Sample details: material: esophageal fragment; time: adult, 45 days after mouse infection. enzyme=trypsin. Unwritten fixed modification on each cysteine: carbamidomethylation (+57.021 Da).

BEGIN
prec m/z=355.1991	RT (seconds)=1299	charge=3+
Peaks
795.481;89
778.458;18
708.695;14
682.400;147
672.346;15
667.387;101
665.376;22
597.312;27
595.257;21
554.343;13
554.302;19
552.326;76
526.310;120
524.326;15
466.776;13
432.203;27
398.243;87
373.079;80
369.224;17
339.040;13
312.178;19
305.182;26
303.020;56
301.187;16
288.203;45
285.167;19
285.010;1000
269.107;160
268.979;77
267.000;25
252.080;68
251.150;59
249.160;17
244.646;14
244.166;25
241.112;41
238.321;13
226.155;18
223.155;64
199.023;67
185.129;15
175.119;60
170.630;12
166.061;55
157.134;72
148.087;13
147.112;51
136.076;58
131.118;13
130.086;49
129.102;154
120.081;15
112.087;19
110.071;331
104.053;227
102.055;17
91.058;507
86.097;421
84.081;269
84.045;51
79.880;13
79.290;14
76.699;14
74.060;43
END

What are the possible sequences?
MHLQRPGPK
Confidence: 99%

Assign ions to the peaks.
y1 2+ = 74.060, Q-NH3 immonium = 84.045, K-NH3 immonium = 84.081, L/I immonium = 86.097, M immonium = 104.053, H immonium = 110.071, R-NH3 immonium = 112.087, y1-H2O = 129.102, y1-NH3 = 130.086, y1 = 147.112, y2-H2O = 226.155, a2 = 241.112, y2 = 244.166, b2 = 269.107, y3 = 301.187, y4 = 398.243, y8 2+ = 466.776, y5 = 554.343, y6-NH3 = 665.376, y6 = 682.400, y7-NH3 = 778.458, y7 = 795.481

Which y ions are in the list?
y1, y2, y3, y4, y5, y6, y7 and y8.